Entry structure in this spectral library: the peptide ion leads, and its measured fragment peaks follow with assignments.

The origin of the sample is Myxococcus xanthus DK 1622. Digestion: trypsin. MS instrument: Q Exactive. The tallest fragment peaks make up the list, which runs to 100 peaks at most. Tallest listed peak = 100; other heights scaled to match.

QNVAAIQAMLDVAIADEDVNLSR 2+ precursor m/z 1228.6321
<pre>
175.119  19 [y1]
227.568  23
227.587  22
243.108  32 [b2]
262.152  20 [y2]
297.156  19
310.216  21
325.151  26 [b3-NH3]
342.176  20 [b3]
396.190  58 [b4-NH3]
467.226  80 [b5-NH3]
484.256  24 [b5]
580.309  28 [b6-NH3]
588.242  27
588.347  33 [y5]
597.333  36 [b6]
733.361  19
832.414  23 [y7]
1018.479  96 [y9]
1131.565  63 [y10]
1132.554  23
1202.598  88 [y11]
1301.664  34 [y12]
1412.098  26
1416.716  34 [y13]
1529.768  59 [y14]
1619.792  22
1660.809  69 [y15]
1731.859  100 [y16]
1842.876  34 [y17-NH3]
1859.904  66 [y17]
1973.027  33 [y18]
</pre>
Confidence: very high, 99%